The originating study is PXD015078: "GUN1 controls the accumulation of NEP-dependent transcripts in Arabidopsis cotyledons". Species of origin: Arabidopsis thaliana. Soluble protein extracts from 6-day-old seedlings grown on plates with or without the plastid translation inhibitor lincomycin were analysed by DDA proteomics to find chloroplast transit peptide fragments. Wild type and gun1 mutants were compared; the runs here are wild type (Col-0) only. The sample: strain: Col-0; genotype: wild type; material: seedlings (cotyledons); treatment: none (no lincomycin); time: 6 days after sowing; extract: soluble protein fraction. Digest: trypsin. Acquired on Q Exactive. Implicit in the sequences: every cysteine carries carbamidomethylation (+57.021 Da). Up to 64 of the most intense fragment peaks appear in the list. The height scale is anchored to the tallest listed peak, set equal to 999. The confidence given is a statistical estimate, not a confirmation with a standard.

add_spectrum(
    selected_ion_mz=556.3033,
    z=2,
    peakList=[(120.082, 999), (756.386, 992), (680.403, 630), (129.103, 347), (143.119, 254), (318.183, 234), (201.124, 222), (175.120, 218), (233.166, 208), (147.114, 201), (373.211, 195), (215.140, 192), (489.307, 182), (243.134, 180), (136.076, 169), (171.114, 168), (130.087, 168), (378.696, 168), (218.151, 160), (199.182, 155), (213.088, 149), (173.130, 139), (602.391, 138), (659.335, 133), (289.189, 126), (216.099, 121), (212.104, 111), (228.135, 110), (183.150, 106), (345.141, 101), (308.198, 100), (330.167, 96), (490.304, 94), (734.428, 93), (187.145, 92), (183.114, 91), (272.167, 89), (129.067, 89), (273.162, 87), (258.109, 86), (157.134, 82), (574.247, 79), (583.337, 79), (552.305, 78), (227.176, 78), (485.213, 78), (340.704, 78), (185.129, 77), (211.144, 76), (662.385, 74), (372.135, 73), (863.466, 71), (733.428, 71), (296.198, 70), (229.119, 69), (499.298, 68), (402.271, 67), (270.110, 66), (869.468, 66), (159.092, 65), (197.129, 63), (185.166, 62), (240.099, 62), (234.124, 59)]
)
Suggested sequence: (+27.99)-TILPCNLPR
Estimated probability: 0.55
Other candidates: T(+27.99)ILPCNLPR (prob. 0.30); something else (prob. 0.15)
Ion assignments, taking the likeliest candidate:
  756.386 y6
  175.120 y1
  215.140 a2
  243.134 b2
  378.696 y6^2
  659.335 y5
  330.167 y5^2
  272.167 y2
  372.135 int PCN
  499.298 y4
  869.468 y7